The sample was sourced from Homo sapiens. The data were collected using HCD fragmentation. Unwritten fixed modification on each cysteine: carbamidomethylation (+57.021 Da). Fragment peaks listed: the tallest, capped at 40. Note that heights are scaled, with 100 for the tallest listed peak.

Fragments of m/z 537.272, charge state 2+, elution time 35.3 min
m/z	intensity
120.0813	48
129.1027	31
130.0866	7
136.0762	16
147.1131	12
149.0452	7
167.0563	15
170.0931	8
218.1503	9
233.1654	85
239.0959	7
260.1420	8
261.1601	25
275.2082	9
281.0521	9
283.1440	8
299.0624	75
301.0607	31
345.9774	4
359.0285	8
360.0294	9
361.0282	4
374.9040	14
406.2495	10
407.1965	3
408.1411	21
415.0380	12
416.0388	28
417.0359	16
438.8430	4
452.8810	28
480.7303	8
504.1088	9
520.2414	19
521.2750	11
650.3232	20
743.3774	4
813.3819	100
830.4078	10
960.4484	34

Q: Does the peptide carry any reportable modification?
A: No reportable modification.

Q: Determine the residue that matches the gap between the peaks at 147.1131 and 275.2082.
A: The peaks are 128.0951 apart, matching lysine (K) with residue mass 128.0950.

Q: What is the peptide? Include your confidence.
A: LFYEDMKK
Probability: 0.99

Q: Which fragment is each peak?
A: 813.3819 y6, 233.1654 a2, 120.0813 imm(F), 960.4484 y7, 129.1027 y1-H2O, 261.1601 b2, 408.1411 int(YED), 650.3232 y5, 136.0762 imm(Y), 147.1131 y1, 521.2750 y4, 406.2495 y3, 275.2082 y2, 480.7303 y7 2+, 260.1420 int(MK), 130.0866 y1-NH3, 407.1965 y6 2+

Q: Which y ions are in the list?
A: y1, y2, y3, y4, y5, y6 and y7.